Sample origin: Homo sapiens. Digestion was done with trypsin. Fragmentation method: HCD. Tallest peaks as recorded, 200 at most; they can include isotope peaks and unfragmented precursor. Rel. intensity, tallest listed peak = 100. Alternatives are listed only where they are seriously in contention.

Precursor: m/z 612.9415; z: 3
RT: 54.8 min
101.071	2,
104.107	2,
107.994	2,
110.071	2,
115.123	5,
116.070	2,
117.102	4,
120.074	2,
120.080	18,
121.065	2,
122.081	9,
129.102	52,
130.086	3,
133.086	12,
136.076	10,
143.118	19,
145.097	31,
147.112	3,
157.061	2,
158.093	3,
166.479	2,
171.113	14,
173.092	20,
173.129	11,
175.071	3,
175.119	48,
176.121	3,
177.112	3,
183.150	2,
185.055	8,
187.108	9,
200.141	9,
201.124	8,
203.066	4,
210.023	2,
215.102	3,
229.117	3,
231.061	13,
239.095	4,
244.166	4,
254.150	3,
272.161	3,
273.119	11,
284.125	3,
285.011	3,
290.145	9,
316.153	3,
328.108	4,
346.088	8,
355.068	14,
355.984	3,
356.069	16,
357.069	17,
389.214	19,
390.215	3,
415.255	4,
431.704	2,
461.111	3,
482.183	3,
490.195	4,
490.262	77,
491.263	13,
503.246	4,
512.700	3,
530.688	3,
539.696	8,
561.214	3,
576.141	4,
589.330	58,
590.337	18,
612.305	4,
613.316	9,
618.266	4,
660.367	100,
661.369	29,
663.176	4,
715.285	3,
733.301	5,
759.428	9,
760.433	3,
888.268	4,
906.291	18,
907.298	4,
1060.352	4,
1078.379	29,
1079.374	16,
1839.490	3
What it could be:
* TAKDSDDDDDVAVTVDR: 99%
PTMs: none; Elemental formula: C72H117N21O35; Theoretical neutral mass: 1835.8021 Da; Explained intensity: 69%; Protein match: Syntaxin-1A (STX1A, Q16623); Residues: 10-26
Assignments: 175.119 = y1; 290.145 = y2; 389.214 = y3; 490.262 = y4; 589.330 = y5; 660.367 = y6; 759.428 = y7; 173.092 = b2; 503.246 = b5; 618.266 = b6; 733.301 = b7; 482.183 = b9++; 1078.379 = b10; 539.696 = b10++; 158.093 = y1-NH3; 273.119 = y2-NH3; 715.285 = b7-H2O; 530.688 = b10-H2O++; 145.097 = a2; 143.118 = internal VA-CO; 171.113 = internal VA; 173.129 = internal VT-CO; 175.071 = internal DS-CO; 185.055 = internal DS-H2O; 187.108 = internal DV-CO; 200.141 = internal AK; 201.124 = internal VT; 203.066 = internal DS; 215.102 = internal DV; 231.061 = internal DD; 254.150 = internal AVT-H2O; 272.161 = internal AVT; 346.088 = internal DDD; 461.111 = internal DDDD; 176.121 = y1 13C; 390.215 = y3 13C; 491.263 = y4 13C; 590.337 = y5 13C; 661.369 = y6 13C; 760.433 = y7 13C; 1079.374 = b10 13C